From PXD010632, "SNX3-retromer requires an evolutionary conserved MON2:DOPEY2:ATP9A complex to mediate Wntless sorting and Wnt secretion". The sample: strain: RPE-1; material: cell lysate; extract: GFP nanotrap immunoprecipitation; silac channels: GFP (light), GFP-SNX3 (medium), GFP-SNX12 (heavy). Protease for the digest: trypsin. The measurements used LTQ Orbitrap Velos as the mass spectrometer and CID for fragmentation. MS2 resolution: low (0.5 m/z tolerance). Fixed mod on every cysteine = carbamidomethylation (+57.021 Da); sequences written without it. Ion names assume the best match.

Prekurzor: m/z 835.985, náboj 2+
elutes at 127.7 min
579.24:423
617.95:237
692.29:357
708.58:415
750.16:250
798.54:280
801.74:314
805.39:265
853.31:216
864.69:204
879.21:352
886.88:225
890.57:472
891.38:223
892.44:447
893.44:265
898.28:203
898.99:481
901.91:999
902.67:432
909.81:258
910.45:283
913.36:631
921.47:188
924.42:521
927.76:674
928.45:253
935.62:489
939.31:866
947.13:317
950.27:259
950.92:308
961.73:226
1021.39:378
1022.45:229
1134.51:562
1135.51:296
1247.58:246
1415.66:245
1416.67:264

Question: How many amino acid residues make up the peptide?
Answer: The peptide has 16 residues.

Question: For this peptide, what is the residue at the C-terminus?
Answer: The residue is lysine (K).

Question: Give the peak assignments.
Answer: y5 (579.24), y6 (692.29), y7 (805.39), y8 (892.44), y9 (1021.39), y10 (1134.51), y11 (1247.58), y13 (1415.66), y13++ (708.58), y15-H2O++ (798.54), y8 isotope (893.44), y9 isotope (1022.45), y10 isotope (1135.51), y13 isotope (1416.67)

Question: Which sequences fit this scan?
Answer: GPTPAILESLISINNK(+4.03)
Match probability: 98%

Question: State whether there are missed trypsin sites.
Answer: It has none.

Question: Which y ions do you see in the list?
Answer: y5, y6, y7, y8, y9, y10, y11 and y13.

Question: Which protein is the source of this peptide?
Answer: Serine/threonine-protein kinase mTOR (MTOR, P42345), residues 1407 to 1422.

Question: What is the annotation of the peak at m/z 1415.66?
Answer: m/z 1415.66 is identified as y13, representing the last 13 residues (PAILESLISINNK), charge 1+.